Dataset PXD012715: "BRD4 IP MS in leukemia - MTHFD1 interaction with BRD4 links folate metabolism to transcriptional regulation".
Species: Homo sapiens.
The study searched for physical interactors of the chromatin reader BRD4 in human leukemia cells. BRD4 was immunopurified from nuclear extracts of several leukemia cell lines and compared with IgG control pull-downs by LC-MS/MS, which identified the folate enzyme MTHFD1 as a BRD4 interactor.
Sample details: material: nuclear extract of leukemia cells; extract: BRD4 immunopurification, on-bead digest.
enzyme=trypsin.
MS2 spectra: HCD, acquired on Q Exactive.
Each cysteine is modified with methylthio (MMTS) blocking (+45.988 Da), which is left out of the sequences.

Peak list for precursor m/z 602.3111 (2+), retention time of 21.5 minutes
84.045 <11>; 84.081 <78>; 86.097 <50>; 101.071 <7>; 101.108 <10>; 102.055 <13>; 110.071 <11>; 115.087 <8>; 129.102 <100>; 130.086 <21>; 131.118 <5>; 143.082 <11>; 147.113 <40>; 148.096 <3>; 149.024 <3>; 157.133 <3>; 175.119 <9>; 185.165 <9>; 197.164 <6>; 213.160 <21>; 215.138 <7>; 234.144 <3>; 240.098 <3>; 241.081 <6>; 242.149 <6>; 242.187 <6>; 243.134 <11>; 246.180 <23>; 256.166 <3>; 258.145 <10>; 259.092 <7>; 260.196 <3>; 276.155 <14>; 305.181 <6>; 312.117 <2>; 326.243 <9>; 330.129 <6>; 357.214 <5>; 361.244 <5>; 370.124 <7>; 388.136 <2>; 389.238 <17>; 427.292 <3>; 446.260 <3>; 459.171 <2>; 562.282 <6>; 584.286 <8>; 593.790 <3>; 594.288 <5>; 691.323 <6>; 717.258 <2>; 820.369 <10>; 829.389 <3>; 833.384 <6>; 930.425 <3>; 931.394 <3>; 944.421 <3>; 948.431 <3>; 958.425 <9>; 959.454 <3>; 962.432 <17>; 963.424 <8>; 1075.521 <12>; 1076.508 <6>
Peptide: KLEEEEAEVK
Assignment confidence: 99%
Modifications: none | Calculated mass: 1202.6030 Da | Explained intensity: 61% | Cleavages seen: 7 of 9 | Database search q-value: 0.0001 | Source protein: Bromodomain-containing protein 8 (BRD8, Q9H0E9) | Species: Homo sapiens
Fragment annotation: 84.05: imm E-H2O | 84.08: imm K-NH3 | 86.10: imm L/I | 101.11: a1 | 102.06: imm E | 129.10: y1-H2O | 130.09: y1-NH3 | 147.11: y1 | 242.19: b2 | 246.18: y2 | 312.12: int EEA-H2O | 330.13: int EEA | 357.21: y3-H2O | 370.12: int EEE-H2O | 388.14: int EEE | 446.26: y4 | 459.17: int EEEA | 593.79: prec-NH3++ | 829.39: b7 | 833.38: y7 | 944.42: y8-H2O | 958.43: b8 | 962.43: y8 | 1075.52: y9